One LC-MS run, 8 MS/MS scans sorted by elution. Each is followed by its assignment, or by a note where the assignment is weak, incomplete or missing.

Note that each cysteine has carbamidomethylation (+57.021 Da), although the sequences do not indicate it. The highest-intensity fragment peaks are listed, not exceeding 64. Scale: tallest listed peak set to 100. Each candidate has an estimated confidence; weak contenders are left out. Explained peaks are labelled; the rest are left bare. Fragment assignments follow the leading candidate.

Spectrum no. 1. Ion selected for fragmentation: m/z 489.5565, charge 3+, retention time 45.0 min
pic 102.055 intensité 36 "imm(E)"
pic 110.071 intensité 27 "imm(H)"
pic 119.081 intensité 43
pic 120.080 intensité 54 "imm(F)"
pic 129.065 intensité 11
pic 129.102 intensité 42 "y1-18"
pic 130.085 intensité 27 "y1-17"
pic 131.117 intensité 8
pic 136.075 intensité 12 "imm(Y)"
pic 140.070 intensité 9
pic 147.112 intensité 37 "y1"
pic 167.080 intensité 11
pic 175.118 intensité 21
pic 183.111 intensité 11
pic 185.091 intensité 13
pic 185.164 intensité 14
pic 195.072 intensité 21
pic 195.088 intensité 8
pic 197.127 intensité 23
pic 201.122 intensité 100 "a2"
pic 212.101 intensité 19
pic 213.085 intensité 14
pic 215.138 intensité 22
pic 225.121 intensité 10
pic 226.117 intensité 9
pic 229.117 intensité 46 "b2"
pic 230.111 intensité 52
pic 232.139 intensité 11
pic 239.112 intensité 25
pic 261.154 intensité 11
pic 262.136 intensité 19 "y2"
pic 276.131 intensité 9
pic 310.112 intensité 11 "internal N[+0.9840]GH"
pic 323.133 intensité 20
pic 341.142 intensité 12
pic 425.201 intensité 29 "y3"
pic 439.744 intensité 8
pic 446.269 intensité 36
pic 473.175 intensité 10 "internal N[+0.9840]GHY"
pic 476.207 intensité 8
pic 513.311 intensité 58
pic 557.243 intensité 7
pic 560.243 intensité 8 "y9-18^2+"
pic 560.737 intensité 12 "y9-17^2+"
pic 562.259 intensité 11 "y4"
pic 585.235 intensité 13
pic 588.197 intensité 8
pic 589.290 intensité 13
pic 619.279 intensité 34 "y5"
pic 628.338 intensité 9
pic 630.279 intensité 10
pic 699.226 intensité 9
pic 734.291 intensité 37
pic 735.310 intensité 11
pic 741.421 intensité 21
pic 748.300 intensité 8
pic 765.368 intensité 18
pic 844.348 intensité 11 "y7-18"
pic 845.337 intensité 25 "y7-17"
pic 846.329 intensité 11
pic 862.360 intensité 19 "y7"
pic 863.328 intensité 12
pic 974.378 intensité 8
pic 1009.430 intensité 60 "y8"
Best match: VETQFQN[+0.9840]GHYDK 95%
Modifications: deamidation on N7
Elemental formula: C64H91N17O23
Backbone bonds with an ion: 8 of 11

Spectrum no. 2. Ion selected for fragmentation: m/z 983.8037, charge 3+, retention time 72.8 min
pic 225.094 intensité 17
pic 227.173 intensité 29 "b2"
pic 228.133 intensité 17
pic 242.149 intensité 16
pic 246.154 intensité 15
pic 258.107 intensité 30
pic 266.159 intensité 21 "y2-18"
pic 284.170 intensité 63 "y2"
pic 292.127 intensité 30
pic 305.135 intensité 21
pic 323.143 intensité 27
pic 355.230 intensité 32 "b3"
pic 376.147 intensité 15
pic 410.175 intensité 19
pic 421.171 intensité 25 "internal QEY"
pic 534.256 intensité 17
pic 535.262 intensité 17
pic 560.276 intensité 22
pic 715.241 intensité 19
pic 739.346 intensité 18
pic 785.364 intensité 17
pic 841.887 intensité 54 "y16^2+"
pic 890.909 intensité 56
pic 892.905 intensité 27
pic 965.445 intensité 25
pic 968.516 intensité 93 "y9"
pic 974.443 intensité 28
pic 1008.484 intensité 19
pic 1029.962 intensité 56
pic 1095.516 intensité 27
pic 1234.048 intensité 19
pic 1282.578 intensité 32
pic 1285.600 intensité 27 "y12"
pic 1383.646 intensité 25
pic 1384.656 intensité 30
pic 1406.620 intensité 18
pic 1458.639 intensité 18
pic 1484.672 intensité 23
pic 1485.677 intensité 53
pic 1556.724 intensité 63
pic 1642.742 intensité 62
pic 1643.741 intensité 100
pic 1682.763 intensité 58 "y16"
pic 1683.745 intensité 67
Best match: ILQEYQVQYTPQGDSDDGKGNQTVHK isolated at M+1 50%

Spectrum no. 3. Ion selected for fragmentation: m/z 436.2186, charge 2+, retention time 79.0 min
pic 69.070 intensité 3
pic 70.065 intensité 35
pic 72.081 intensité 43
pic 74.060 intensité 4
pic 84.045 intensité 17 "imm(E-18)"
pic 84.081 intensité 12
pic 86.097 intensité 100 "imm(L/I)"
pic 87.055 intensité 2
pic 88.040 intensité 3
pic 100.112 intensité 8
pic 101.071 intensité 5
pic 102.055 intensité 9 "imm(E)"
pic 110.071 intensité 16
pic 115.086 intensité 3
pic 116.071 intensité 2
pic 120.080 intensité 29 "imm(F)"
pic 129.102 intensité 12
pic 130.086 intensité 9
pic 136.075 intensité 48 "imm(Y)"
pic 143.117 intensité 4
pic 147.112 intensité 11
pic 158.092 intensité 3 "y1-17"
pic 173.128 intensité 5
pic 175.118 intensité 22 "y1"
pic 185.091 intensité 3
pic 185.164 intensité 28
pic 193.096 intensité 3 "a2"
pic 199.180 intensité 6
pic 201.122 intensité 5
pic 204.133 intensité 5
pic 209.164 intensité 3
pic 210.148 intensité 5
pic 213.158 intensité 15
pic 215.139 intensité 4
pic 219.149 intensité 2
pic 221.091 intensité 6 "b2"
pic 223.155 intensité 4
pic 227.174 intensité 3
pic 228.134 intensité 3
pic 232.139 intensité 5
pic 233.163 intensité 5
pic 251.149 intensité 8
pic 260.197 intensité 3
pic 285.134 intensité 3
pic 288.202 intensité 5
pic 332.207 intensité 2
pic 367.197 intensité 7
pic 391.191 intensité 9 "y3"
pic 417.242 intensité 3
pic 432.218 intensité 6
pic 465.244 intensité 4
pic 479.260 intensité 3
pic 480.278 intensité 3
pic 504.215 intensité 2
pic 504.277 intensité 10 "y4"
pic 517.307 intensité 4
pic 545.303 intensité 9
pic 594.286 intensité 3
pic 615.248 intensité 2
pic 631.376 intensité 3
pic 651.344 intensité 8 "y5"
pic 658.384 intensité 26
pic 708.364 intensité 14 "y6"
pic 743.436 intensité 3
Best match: YGFLSER 80%

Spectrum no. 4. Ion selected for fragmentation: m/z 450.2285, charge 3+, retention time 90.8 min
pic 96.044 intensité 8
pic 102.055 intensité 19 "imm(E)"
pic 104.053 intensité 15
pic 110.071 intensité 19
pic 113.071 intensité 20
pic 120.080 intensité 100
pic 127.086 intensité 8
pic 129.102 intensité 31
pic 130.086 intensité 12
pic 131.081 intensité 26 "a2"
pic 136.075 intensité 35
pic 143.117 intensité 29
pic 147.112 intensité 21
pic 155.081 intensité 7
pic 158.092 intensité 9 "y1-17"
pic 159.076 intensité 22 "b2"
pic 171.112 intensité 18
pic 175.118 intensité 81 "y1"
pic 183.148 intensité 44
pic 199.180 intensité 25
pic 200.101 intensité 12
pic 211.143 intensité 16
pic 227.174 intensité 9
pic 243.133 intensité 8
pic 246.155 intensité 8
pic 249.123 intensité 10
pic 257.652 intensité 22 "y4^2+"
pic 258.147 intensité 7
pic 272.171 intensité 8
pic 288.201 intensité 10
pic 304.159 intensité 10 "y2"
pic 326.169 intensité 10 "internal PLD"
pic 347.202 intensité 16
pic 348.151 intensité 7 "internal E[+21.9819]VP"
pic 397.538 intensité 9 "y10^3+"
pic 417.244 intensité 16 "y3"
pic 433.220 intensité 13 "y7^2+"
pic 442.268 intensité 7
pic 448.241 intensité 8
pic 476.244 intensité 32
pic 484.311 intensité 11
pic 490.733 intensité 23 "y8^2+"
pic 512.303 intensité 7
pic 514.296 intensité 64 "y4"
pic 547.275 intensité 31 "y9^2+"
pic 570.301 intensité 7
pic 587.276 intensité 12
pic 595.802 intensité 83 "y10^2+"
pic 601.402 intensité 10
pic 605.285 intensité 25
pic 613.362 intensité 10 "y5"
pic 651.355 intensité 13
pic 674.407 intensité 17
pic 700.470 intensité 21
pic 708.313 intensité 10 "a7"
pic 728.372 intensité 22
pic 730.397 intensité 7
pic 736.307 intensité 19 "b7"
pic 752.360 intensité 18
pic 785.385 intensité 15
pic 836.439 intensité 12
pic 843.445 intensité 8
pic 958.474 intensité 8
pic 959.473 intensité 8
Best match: GTPLDTEVPLER with a sodium ion in place of a proton (+21.982 Da) (unlocalised) 90%

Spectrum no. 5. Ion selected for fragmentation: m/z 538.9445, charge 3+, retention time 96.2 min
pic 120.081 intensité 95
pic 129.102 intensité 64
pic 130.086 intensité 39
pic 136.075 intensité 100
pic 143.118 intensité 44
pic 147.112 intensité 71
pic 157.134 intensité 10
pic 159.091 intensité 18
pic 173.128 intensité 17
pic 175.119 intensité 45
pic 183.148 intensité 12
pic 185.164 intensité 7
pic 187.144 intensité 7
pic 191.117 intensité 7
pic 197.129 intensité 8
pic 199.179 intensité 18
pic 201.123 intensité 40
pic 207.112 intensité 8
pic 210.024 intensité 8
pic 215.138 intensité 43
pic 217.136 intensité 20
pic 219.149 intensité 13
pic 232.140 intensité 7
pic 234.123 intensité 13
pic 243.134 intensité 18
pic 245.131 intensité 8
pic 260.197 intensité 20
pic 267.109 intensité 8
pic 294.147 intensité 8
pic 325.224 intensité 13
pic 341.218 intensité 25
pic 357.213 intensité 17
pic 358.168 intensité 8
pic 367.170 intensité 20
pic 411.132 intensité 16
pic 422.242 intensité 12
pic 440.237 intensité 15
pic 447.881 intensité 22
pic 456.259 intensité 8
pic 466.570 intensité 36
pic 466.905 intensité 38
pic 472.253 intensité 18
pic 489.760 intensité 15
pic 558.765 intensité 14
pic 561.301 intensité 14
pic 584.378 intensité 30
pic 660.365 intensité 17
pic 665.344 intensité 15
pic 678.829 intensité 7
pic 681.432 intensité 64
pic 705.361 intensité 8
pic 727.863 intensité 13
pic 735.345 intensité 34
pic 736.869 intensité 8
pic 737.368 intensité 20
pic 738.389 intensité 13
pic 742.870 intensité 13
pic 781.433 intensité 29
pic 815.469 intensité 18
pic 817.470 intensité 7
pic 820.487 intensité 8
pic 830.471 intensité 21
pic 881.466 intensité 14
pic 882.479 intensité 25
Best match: no peptide assigned

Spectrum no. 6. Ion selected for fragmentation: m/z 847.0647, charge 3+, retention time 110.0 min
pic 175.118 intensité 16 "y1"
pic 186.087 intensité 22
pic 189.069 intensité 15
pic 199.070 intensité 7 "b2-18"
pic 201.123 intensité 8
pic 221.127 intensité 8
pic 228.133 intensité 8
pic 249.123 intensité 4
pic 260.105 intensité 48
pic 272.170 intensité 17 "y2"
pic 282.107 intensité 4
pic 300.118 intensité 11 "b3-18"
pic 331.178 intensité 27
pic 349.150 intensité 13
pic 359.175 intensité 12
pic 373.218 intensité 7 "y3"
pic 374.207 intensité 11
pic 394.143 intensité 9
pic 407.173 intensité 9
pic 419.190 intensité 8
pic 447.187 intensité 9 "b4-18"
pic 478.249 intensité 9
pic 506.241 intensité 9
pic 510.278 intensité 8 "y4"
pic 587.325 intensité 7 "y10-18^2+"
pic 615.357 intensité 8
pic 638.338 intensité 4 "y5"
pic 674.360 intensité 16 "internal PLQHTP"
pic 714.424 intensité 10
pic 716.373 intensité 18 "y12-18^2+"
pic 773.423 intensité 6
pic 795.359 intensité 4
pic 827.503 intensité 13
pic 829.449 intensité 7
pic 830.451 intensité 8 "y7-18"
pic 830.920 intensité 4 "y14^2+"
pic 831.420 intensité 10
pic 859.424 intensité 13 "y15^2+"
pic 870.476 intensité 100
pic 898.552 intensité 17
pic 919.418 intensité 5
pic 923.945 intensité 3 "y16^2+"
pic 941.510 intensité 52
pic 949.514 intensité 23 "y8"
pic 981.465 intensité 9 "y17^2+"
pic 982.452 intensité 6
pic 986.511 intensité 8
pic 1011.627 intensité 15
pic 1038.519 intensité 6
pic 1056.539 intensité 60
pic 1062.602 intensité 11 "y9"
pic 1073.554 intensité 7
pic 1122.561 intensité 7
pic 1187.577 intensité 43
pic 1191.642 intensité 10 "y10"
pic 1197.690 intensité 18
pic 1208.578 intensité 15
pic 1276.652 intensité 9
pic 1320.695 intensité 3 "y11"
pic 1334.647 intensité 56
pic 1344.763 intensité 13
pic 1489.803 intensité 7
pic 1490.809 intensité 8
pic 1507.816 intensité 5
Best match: ESTFLDEGPNEQ[+0.9840]EITPLQHTPR 70%; alternatively ESTFLDEGPN[+0.9840]EQEITPLQHTPR 25%

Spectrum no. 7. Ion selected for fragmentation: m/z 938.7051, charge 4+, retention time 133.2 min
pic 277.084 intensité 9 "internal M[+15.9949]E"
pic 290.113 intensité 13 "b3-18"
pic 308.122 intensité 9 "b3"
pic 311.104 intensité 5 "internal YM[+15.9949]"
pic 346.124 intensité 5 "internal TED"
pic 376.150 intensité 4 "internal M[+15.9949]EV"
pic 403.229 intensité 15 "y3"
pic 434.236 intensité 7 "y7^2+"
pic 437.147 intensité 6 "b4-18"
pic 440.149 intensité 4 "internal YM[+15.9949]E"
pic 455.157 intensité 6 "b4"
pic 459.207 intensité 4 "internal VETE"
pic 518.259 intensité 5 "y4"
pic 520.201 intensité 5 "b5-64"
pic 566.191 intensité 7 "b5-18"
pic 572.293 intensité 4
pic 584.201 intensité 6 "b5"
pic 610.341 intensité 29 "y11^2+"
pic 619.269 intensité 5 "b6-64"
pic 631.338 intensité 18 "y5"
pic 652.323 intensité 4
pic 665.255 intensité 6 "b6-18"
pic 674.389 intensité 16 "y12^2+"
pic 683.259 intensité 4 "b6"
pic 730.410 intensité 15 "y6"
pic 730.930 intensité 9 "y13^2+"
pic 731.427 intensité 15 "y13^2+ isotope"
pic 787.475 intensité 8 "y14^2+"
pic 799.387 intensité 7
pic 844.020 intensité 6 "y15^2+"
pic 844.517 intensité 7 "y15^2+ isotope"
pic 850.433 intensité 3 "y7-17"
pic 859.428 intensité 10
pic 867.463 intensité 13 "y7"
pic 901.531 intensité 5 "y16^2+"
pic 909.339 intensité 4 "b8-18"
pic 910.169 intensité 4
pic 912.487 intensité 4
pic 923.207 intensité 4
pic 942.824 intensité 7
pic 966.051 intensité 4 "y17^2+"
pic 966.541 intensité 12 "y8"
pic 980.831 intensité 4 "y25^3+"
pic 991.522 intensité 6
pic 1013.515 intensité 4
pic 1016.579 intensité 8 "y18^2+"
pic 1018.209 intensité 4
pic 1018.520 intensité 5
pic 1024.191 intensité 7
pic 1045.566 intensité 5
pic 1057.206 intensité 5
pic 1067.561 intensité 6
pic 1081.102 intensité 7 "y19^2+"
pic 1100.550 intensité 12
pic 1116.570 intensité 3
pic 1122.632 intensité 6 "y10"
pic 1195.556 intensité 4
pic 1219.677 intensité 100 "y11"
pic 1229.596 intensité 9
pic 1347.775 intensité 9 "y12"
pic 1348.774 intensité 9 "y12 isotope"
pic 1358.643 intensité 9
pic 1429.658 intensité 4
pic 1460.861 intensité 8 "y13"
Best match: GSYM[+15.9949]EVEDNRS[+79.9663]QVETEDLILKPGVVHVIDIDR 80%

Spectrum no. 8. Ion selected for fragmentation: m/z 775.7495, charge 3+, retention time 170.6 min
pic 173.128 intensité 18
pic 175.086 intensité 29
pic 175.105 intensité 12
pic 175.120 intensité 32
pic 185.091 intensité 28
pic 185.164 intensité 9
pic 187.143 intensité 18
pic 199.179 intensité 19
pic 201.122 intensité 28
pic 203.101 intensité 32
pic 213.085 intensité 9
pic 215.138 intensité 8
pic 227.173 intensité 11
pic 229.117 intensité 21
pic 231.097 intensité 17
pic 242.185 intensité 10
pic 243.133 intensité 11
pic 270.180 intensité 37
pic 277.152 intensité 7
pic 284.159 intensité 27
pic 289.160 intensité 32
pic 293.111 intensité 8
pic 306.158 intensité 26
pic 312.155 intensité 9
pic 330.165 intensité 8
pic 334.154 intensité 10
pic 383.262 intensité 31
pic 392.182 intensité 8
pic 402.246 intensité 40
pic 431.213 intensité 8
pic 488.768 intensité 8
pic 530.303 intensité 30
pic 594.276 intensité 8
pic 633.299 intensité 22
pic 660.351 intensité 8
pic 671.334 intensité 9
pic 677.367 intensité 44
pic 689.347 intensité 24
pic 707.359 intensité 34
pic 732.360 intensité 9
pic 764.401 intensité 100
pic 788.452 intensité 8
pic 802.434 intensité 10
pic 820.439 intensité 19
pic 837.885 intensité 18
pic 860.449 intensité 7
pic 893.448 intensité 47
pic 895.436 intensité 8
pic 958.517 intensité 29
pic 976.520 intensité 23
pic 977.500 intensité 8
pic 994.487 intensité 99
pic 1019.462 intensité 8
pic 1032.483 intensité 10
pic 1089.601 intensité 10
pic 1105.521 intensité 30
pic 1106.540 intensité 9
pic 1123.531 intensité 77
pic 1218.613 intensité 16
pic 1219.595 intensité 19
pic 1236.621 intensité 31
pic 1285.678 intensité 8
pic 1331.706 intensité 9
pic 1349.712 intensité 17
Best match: none found

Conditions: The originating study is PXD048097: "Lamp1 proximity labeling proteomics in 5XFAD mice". Sample origin: Mus musculus. Conditions of this sample: treatment: proximity labeling with Lamp1 bait. Cleaved with trypsin. Instrument = Q Exactive; fragmentation = HCD.